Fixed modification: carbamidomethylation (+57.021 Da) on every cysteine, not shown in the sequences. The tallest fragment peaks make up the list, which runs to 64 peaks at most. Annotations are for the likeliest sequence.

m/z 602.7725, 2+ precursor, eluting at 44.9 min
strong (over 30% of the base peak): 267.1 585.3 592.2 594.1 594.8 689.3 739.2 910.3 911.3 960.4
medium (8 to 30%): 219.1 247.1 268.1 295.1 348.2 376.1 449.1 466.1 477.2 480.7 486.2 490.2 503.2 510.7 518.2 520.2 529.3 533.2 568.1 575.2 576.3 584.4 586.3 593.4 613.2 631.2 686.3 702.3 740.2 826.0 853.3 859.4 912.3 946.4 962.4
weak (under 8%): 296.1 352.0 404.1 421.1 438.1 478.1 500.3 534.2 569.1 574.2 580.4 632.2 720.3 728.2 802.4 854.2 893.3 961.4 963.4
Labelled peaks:
267.1,a2
295.1,b2
352.0,b3
376.1,y3
438.1,a4
449.1,b4-NH3
466.1,b4
477.2,y4
478.1,y4 iso1
529.3,y9^2+
574.2,y5-H2O
592.2,y5
594.1,precursor-H2O^2+
613.2,b5
728.2,b6
739.2,y6
740.2,y6 iso1
853.3,y7
854.2,y7 iso1
893.3,y8-NH3
910.3,y8
911.3,y8 iso1
Top hit: FFGNFDTSNR (confidence 0.99)
Molecular formula: C54H73N15O17; Monoisotopic mass: 1203.5309 Da; Mass error: -0.4 ppm; Explained intensity: 42%; Backbone bonds with an ion: 7 of 9; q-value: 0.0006

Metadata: Cleavage enzyme: trypsin. Note that fragmentation was by CID. MS2 resolution: low (0.5 m/z tolerance).